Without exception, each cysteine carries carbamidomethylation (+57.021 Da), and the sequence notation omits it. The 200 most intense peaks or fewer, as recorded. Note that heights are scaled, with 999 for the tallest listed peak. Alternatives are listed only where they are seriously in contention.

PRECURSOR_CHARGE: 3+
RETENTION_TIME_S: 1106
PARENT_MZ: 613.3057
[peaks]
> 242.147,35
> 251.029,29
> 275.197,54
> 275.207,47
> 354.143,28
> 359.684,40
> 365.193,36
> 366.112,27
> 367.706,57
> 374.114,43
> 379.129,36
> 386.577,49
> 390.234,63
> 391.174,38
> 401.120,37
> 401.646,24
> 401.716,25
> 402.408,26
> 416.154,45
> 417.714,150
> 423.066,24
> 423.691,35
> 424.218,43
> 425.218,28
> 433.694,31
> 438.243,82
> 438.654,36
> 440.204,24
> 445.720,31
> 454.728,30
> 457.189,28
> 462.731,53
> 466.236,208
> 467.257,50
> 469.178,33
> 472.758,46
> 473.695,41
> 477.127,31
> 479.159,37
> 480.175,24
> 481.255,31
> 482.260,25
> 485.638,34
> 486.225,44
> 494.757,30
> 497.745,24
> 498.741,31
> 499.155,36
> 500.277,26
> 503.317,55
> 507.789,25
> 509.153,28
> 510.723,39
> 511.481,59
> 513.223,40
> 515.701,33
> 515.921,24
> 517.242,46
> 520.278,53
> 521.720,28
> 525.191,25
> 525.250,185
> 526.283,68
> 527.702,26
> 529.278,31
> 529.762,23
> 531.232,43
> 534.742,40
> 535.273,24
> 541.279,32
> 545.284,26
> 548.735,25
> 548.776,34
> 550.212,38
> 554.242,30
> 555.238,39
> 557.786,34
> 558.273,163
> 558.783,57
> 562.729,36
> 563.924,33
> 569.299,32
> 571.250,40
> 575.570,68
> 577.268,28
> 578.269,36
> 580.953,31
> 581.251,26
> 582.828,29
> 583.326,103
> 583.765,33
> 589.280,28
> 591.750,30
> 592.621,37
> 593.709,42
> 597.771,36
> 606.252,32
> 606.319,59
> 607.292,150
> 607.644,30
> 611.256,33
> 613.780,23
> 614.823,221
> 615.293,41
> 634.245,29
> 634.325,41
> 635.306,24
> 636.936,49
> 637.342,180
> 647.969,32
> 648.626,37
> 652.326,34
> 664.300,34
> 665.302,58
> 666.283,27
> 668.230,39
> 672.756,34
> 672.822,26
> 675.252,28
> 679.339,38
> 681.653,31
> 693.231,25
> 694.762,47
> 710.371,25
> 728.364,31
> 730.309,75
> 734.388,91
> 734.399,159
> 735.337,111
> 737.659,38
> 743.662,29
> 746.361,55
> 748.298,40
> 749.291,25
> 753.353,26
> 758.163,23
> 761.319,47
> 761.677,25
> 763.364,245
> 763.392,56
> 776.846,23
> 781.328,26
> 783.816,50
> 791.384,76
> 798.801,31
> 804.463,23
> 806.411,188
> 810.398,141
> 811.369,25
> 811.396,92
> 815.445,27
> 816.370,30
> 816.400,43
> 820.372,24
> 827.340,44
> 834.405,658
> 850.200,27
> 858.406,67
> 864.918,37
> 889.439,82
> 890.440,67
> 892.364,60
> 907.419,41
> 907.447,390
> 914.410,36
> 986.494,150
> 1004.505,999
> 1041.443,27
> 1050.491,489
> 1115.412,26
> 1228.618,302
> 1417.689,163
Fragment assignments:
275.21	y2
365.19	b4
390.23	y3
417.71	b9²⁺
438.24	a5
445.72	y8-NH3²⁺
466.24	b5
529.76	y10-NH3²⁺
545.28	b6-H2O
607.29	parent-H2O³⁺
634.33	b7
635.31	y5-NH3
652.33	y5
728.36	y14-H2O²⁺
763.36	b8
806.41	a9
810.40	y7
811.40	y7 13C
816.40	b9-H2O
834.41	b9
889.44	y8-H2O
890.44	y8-H2O 13C
907.45	y8
986.49	y9-H2O
1004.51	y9
Proposed sequence: VGAHTPAEAPPTGFDDKK (confident)
Modifications: none
Mass error: -2.9 ppm
Species: Caulobacter vibrioides
Order taken from the database: V1-H4, P6-A7, T12-G13, F14-D15

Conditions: The sample was prepared from Caulobacter vibrioides NA1000. Sample details: strain: NA1000; medium: PYE. enzyme=trypsin. What were the spectra measured on? timsTOF Pro.